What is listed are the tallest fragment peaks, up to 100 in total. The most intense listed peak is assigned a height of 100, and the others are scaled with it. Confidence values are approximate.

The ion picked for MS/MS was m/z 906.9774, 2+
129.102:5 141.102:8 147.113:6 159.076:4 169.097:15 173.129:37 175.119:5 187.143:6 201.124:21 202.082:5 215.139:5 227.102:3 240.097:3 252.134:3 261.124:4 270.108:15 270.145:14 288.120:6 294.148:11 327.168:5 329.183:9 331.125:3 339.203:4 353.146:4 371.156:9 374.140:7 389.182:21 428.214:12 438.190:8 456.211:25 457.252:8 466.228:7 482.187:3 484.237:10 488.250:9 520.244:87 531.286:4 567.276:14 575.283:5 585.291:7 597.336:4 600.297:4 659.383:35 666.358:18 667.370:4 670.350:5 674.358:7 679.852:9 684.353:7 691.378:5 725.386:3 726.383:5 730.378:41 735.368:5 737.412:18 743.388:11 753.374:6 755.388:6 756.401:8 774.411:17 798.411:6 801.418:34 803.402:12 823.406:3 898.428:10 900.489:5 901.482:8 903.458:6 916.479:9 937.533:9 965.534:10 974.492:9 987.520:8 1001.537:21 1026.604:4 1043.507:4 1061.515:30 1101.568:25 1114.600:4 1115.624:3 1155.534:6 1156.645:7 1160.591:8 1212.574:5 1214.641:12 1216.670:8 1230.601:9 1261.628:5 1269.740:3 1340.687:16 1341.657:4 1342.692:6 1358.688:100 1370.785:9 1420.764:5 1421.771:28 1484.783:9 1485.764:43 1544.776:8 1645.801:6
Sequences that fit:
1. SLQPGDTLTVAPIPEM[+15.9949]K | 99%
Calculated monoisotopic mass: 1811.9339 Da
Precursor mass error: +3.5 ppm
Matched intensity: 31%
Backbone bonds with an ion: 10 of 16
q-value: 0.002
Protein: NADH-cytochrome b5 reductase (SMACR_03076, A0A8S8ZR34)
Organism: Sordaria macrospora
Measured neutral mass: 1811.940 Da
Cleavage: one end was not made by the enzyme
Order not fixed by the main ion series: S1-L2, P4-T7, P12-I13, P14-E15
Assignments:
y1	147.113
y2	294.148
y4	520.244
y6	730.378
y7	801.418
y8	900.489
y9	1001.537
y10	1114.600
y14	1484.783
b2	201.124
b3	329.183
y1-H2O	129.102
y9-CH4SO	937.533
y14-CH4SO	1420.764
y15-NH3++	798.411
b5-NH3	466.228
a2	173.129
internal PGD	270.108
internal LQP	339.203
internal PGDT	371.156
internal PEM[+15.9949]	374.140
internal PGDTL	484.237
internal PGDTLT	585.291

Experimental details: In terms of species, the sample is from Sordaria macrospora. Sample conditions: strain: R19027 (wild type); genotype: wild type; genome: PRJNA391581; material: mycelium; time: 7 days; medium: BMM liquid medium; method: trypsin digestion, pH 8. The digest was prepared with trypsin.